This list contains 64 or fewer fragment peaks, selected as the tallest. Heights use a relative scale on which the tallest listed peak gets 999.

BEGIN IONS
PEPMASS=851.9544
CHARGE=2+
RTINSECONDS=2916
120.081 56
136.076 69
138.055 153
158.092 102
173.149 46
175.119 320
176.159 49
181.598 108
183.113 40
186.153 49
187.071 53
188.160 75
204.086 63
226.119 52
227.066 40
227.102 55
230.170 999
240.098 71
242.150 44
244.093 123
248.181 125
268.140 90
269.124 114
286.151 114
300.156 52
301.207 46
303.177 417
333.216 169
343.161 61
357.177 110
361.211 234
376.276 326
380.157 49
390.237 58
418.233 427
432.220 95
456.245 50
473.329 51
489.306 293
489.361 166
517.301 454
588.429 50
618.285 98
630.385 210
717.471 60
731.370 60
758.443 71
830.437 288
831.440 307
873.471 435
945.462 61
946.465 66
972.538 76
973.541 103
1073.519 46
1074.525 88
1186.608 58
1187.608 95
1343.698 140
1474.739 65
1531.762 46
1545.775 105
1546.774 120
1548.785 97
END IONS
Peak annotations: y1 at 175.12, y2 at 303.18, y3 at 432.22, y5 at 618.29, y6 at 731.37, y7 at 830.44, y8 at 945.46, y9 at 1073.52, y10 at 1186.61, b1 at 361.21, b2 at 418.23, b3 at 517.30, b4 at 630.39, b5 at 758.44, b6 at 873.47, b7 at 972.54, y1-NH3 at 158.09, y2-NH3 at 286.15, a1 at 333.22, a2 at 390.24, a3 at 489.31, int. GE at 187.07, int. IQ at 242.15, int. QD at 244.09, int. LGE at 300.16, int. QDV at 343.16, int. IQD at 357.18, int. VIQD at 456.25, tag ion at 230.17, y7 M+1 at 831.44, y8 M+1 at 946.47
Top hit: [TMT6plex]-MGVIQDVLGEEQR
Reliability: 0.99
Not ruled out: -
Precursor error: +1.2 ppm

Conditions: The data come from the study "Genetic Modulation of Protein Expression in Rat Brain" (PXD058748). Species: Rattus norvegicus. Sample conditions: material: whole brain. The digestion used trypsin. Acquisition: HCD on Orbitrap Fusion.